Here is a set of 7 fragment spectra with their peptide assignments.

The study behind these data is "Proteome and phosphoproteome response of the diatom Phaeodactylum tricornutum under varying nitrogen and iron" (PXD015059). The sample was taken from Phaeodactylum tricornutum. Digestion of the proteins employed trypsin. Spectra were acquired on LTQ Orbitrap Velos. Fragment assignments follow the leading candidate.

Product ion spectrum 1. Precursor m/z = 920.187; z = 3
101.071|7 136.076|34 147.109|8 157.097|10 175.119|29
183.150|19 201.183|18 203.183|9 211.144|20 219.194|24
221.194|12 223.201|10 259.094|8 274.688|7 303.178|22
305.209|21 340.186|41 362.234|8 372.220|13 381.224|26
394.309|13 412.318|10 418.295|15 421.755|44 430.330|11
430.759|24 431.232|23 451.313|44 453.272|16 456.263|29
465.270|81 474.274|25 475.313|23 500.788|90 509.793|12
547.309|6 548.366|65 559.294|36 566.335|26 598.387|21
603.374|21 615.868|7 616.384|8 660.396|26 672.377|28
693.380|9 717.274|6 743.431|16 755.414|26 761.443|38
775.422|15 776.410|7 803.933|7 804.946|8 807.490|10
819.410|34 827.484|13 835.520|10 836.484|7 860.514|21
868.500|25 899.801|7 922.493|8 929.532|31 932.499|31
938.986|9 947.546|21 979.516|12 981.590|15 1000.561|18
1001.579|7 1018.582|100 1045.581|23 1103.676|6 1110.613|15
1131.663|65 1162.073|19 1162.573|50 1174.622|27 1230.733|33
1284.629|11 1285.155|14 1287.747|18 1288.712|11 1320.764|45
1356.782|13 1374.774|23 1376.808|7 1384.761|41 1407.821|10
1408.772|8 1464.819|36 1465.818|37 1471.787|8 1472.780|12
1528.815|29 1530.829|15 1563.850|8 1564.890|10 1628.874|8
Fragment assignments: 175.119 [y1] | 303.178 [y2] | 431.232 [y3] | 559.294 [y4] | 672.377 [y5] | 819.410 [y6] | 932.499 [y7] | 1045.581 [y8] | 1174.622 [y9] | 1384.761 [y11] | 1471.787 [y12] | 1528.815 [y13] | 362.234 [b1] | 475.313 [b2] | 603.374 [b4] | 660.396 [b5] | 761.443 [b6] | 860.514 [b7] | 947.546 [b8] | 1018.582 [b9] | 1131.663 [b10] | 1230.733 [b11] | 1287.747 [b12] | 1374.774 [b13] | 755.414 [y6-64] | 868.500 [y7-64] | 1320.764 [y11-64] | 1464.819 [y13-64] | 743.431 [b6-18] | 929.532 [b8-18] | 1000.561 [b9-18] | 1356.782 [b13-18] | 1103.676 [a10] | 340.186 [int(PLE)] | 453.272 [int(PLEL)] | 101.071 [immonium Q] | 1465.818 [y13-64 iso1] | 1472.780 [y12 iso1]
Leading candidate: [iTRAQ8plex]-GIGAGTVSALVGSPLELIM[Oxidation]IQQQR (confidence 0.99)

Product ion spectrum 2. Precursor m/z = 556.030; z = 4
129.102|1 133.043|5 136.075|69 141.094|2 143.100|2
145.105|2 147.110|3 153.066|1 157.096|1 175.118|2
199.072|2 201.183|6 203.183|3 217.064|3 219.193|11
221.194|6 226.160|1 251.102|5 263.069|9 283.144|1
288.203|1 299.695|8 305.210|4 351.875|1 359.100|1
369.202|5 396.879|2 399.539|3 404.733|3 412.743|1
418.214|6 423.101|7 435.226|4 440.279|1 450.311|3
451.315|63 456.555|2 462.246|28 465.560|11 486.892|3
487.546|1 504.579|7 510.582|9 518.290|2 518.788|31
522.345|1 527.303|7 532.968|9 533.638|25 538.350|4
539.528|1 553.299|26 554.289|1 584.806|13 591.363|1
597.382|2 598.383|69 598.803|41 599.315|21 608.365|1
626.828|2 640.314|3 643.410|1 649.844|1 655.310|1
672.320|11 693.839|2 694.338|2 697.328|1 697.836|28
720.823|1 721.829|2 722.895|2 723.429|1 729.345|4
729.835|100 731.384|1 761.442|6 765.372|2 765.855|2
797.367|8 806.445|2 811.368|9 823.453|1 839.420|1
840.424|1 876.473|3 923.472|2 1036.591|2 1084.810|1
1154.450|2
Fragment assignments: 451.315 [y1] | 226.160 [y1(2+)] | 598.383 [y2] | 299.695 [y2(2+)] | 761.442 [y3] | 876.473 [y4] | 404.733 [b4(2+)] | 462.246 [b5(2+)] | 518.788 [b6(2+)] | 598.803 [b7(2+)] | 672.320 [b8(2+)] | 729.835 [b9(2+)] | 811.368 [b10(2+)] | 697.328 [y8-18(2+)] | 720.823 [b9-18(2+)] | 539.528 [prec-64(4+)] | 263.069 [int(M[Oxidation]D)] | 423.101 [int(C[Carbamidomethyl]M[Oxidation]D)] | 133.043 [immonium C(cam)] | 136.075 [immonium Y] | 305.210 [intact tag] | 697.836 [y8-18(2+) iso1]
Leading candidate: [iTRAQ8plex]-ARFEDLC[Carbamidomethyl]M[Oxidation]DYFK[iTRAQ8plex] at M+2 (confidence 0.99)

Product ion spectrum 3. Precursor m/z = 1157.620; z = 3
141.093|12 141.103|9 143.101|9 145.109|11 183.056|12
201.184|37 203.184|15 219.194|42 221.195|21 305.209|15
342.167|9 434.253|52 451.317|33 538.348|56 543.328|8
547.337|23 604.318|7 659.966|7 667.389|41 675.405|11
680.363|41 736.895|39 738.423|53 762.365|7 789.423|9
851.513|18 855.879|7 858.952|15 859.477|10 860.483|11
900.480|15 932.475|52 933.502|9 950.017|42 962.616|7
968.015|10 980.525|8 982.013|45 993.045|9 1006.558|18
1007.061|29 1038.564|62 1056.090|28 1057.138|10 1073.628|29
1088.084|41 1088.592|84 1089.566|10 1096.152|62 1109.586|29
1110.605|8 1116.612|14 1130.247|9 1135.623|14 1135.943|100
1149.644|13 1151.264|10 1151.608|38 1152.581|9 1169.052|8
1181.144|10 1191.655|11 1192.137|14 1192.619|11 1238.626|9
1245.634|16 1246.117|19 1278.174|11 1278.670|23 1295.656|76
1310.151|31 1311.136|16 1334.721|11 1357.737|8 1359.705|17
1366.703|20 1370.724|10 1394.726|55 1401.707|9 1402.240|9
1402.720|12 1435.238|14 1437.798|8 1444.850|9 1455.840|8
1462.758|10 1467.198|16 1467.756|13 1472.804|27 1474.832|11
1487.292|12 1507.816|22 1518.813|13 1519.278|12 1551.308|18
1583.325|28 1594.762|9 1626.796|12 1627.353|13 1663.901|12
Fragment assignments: 451.317 [y1] | 538.348 [y2] | 667.389 [y3] | 738.423 [y4] | 851.513 [y5] | 1109.586 [y7] | 1238.626 [y8] | 1295.656 [y9] | 1394.726 [y10] | 1507.816 [y11] | 1518.813 [y24(2+)] | 434.253 [b1] | 547.337 [b2] | 675.405 [b3] | 860.483 [b5] | 1088.592 [b7] | 1359.705 [b9] | 680.363 [b9(2+)] | 1472.804 [b10] | 736.895 [b10(2+)] | 858.952 [b12(2+)] | 932.475 [b13(2+)] | 982.013 [b14(2+)] | 1038.564 [b15(2+)] | 1088.084 [b16(2+)] | 1116.612 [b17(2+)] | 1181.144 [b18(2+)] | 1245.634 [b19(2+)] | 1310.151 [b20(2+)] | 1366.703 [b21(2+)] | 1402.240 [b22(2+)] | 1135.943 [prec-64(3+)] | 1151.264 [prec-18(3+)] | 1151.608 [prec-17(3+)] | 604.318 [int(PFM[Oxidation]VI)] | 305.209 [intact tag]
Leading candidate: [iTRAQ8plex]-ELQNALDRDIPFM[Oxidation]VIVGEEELAESK[iTRAQ8plex] at M+1 (confidence 0.98)

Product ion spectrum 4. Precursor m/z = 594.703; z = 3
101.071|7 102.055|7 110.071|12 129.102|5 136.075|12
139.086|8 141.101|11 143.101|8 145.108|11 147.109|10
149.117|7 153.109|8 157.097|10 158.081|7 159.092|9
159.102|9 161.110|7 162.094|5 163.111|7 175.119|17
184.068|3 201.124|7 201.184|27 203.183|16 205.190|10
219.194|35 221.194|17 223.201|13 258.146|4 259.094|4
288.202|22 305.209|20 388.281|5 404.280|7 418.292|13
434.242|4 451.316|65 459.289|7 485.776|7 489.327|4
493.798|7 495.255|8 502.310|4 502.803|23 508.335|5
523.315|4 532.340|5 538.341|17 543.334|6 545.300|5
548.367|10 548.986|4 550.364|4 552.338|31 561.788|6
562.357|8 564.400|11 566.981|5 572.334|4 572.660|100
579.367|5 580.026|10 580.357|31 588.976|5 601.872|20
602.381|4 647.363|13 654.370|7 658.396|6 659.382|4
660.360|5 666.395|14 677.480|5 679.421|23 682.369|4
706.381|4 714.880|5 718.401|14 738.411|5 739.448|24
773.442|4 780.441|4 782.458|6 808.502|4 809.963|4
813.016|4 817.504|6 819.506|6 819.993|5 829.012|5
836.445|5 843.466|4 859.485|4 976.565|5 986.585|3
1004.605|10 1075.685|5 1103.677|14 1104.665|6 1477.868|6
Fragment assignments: 451.316 [y1] | 580.357 [y2] | 679.421 [y3] | 418.292 [b1] | 459.289 [b5(2+)] | 1004.605 [b6] | 502.803 [b6(2+)] | 1103.677 [b7] | 552.338 [b7(2+)] | 601.872 [b8(2+)] | 666.395 [b9(2+)] | 986.585 [b6-18] | 493.798 [b6-18(2+)] | 543.334 [b7-18(2+)] | 102.055 [immonium E] | 305.209 [intact tag]
Leading candidate: [iTRAQ8plex]-IRELTSVVQ[Deamidated]K[iTRAQ8plex] (confidence 0.99)

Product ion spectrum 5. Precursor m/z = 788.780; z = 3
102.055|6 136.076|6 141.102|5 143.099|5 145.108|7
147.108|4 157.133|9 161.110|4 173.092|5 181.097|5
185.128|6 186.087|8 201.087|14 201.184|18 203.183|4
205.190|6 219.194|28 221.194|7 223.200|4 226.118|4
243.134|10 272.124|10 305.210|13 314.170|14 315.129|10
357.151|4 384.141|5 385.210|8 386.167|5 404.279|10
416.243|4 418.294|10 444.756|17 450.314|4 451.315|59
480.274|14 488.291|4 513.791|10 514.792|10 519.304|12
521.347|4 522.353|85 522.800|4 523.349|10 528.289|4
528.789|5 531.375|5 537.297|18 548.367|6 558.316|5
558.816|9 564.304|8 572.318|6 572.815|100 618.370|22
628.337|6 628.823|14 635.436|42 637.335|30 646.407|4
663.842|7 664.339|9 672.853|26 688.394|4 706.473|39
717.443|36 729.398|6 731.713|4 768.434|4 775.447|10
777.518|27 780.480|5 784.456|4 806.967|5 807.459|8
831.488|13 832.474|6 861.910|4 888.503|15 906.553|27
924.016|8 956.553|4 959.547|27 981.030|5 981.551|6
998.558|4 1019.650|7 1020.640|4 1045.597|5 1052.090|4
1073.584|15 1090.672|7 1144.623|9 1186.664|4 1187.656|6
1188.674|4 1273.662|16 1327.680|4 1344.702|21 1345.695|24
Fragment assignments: 451.315 [y1] | 522.353 [y2] | 635.436 [y3] | 706.473 [y4] | 777.518 [y5] | 906.553 [y6] | 1090.672 [y8] | 404.279 [b1] | 519.304 [b2] | 618.370 [b3] | 717.443 [b4] | 831.488 [b5] | 888.503 [b6] | 959.547 [b7] | 1073.584 [b8] | 1144.623 [b9] | 1273.662 [b10] | 1344.702 [b11] | 1327.680 [b11-17] | 157.133 [int(AI-28)] | 173.092 [int(AE-28)] | 185.128 [int(AI)] | 186.087 [int(AN)] | 201.087 [int(AE)] | 243.134 [int(IE)] | 272.124 [int(AEA)] | 314.170 [int(DVV)] | 315.129 [int(NAE)] | 357.151 [int(NGAN)] | 386.167 [int(ANAE)] | 102.055 [immonium E] | 305.210 [intact tag] | 1345.695 [b11 iso1]
Leading candidate: [iTRAQ8plex]-VDVVNGANAEAIEAAIAK[iTRAQ8plex] at M+1 (confidence 0.99)

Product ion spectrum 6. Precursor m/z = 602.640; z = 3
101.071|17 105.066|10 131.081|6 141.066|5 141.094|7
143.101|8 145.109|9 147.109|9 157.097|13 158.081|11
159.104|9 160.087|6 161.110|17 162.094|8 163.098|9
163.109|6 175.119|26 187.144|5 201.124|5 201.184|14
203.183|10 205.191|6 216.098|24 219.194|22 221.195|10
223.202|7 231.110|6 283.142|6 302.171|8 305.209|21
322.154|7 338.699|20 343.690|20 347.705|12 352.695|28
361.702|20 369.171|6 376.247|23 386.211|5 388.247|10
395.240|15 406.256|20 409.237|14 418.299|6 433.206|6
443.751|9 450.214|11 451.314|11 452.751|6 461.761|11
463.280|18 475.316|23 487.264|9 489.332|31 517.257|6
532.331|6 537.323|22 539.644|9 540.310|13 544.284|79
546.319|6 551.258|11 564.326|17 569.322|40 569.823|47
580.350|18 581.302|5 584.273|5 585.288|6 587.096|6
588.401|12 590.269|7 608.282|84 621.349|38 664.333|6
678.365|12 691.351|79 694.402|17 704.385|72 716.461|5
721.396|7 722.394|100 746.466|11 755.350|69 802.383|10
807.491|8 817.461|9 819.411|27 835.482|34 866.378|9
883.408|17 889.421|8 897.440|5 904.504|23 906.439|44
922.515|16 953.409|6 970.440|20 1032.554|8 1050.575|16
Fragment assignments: 175.119 [y1] | 322.154 [y2] | 450.214 [y3] | 551.258 [y4] | 608.282 [y5] | 755.350 [y6] | 883.408 [y7] | 970.440 [y8] | 406.256 [b1] | 463.280 [b2] | 564.326 [b3] | 621.349 [b4] | 722.394 [b5] | 835.482 [b6] | 922.515 [b7] | 1050.575 [b8] | 386.211 [y3-64] | 487.264 [y4-64] | 544.284 [y5-64] | 590.269 [y5-18] | 691.351 [y6-64] | 369.171 [y6-18(2+)] | 819.411 [y7-64] | 866.378 [y7-17] | 433.206 [y7-18(2+)] | 906.439 [y8-64] | 953.409 [y8-17] | 584.273 [y10-17(2+)] | 546.319 [b3-18] | 704.385 [b5-18] | 904.504 [b7-18] | 1032.554 [b8-18] | 694.402 [a5] | 807.491 [a6] | 216.098 [int(GTG)] | 302.171 [int(TLS)] | 101.071 [immonium Q]
Leading candidate: [iTRAQ8plex]-TGTGTLSQFGTQM[Oxidation]R at M+1 (confidence 0.99)

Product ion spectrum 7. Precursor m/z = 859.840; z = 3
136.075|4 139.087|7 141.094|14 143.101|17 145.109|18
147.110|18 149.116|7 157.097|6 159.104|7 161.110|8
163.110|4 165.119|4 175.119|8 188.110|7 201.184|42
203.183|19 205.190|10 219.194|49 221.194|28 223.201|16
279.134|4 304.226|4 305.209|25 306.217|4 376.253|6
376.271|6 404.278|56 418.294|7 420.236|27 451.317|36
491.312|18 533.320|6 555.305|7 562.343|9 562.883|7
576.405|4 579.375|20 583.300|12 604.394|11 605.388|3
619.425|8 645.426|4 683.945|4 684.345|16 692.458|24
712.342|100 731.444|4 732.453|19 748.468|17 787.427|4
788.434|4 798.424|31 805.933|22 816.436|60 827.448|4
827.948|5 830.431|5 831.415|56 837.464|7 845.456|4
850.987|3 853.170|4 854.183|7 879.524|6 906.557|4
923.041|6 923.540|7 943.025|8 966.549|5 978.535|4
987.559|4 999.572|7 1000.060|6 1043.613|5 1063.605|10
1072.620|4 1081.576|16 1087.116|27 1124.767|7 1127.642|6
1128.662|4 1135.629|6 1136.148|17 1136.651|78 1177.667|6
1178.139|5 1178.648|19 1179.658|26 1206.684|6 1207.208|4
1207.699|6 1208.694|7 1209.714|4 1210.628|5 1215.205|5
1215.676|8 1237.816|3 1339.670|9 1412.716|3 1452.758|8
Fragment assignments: 451.317 [y1] | 579.375 [y2] | 692.458 [y3] | 1124.767 [y4] | 562.883 [y4(2+)] | 619.425 [y5(2+)] | 683.945 [y6(2+)] | 748.468 [y7(2+)] | 923.041 [y10(2+)] | 1043.613 [y12(2+)] | 1087.116 [y13(2+)] | 404.278 [b1] | 491.312 [b2] | 604.394 [b3] | 732.453 [b4] | 879.524 [b5] | 966.549 [b6] | 1081.576 [b7] | 1210.628 [b8] | 1339.670 [b9] | 1452.758 [b10] | 943.025 [b11(2+)] | 999.572 [b12(2+)] | 1063.605 [b13(2+)] | 562.343 [y2-17] | 978.535 [y11-17(2+)] | 576.405 [a3] | 923.540 [y10(2+) iso1]
Leading candidate: [iTRAQ8plex]-VSLQFSDEEIK[iTRAQ8plex]LQK[iTRAQ8plex] at M+1 (confidence 0.99)